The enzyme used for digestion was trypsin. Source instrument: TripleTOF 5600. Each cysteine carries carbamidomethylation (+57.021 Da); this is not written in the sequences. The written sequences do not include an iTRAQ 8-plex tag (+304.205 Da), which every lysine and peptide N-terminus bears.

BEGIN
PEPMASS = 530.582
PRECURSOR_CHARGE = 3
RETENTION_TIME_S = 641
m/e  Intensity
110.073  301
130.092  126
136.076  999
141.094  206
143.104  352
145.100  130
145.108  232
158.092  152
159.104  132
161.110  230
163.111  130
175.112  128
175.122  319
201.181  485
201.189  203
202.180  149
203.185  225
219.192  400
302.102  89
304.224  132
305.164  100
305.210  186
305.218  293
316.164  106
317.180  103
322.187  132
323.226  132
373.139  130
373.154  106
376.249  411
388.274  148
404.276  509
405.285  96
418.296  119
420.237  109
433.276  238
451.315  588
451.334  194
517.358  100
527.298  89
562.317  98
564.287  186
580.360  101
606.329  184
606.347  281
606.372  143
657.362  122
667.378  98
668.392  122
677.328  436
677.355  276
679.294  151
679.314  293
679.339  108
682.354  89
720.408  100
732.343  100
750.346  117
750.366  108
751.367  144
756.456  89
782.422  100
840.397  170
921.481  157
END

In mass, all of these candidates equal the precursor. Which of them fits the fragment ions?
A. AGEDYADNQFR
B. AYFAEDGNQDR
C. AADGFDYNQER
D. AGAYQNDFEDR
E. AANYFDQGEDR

A, i.e. AGEDYADNQFR.

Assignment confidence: 0.99
Peak identities: y1 = 175.122; y2 = 322.187; y4 = 564.287; y5 = 679.314; y6 = 750.346; b1 = 376.249; b2 = 433.276; b3 = 562.317; b4 = 677.328; b5 = 840.397; y1-NH3 = 158.092; y2-NH3 = 305.164; y6-H2O = 732.343; imm(Y) = 136.076; whole tag = 305.210